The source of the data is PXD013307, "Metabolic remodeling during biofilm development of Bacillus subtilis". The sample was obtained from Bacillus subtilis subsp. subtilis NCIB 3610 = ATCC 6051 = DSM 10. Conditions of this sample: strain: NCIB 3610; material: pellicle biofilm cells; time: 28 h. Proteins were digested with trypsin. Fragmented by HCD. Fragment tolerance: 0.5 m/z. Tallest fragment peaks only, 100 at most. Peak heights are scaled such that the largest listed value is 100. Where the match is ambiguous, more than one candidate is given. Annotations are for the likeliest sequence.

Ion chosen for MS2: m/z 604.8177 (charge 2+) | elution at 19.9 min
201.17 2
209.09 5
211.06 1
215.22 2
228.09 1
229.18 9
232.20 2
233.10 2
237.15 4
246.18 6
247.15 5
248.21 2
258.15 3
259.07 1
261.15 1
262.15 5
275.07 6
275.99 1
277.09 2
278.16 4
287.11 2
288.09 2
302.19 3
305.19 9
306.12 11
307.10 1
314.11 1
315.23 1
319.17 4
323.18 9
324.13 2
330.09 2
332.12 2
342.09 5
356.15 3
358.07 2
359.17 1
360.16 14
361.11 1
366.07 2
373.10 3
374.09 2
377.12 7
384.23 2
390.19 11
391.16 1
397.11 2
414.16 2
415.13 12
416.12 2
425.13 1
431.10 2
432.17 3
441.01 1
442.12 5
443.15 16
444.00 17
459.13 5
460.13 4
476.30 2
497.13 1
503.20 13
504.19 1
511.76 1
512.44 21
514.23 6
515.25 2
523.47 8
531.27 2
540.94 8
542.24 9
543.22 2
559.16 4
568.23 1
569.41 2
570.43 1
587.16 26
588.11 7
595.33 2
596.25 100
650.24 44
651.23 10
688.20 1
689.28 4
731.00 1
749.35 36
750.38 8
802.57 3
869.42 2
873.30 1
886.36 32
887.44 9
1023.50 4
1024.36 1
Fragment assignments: 232.20 [y2] | 302.19 [y3-NH3] | 305.19 [b3-H2O] | 306.12 [b3-NH3] | 319.17 [y3] | 323.18 [b3] | 373.10 [y4-NH3] | 390.19 [y4] | 391.16 [y4+i] | 432.17 [a4] | 442.12 [b4-H2O] | 443.15 [b4-NH3] | 444.00 [y8^2] | 503.20 [y5] | 504.19 [y5+i] | 512.44 [y9^2] | 542.24 [b5-NH3] | 543.22 [b5-NH3+i] | 559.16 [b5] | 650.24 [y6] | 651.23 [y6+i] | 689.28 [b6-NH3] | 749.35 [y7] | 750.38 [y7+i] | 886.36 [y8] | 887.44 [y8+i] | 1023.50 [y9] | 1024.36 [y9+i]
Interpretation: QGHHVFIASGR
How sure: 99%
Other possibilities: none
Precursor error: -0.2 ppm
Explained intensity: 47%
Bond coverage: 8 of 10
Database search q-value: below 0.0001
Protein: Putative phosphatase YkrA (ykrA, Q45494)
Protein positions: 35-45
Species: Bacillus subtilis
Measured neutral mass: 1207.621 Da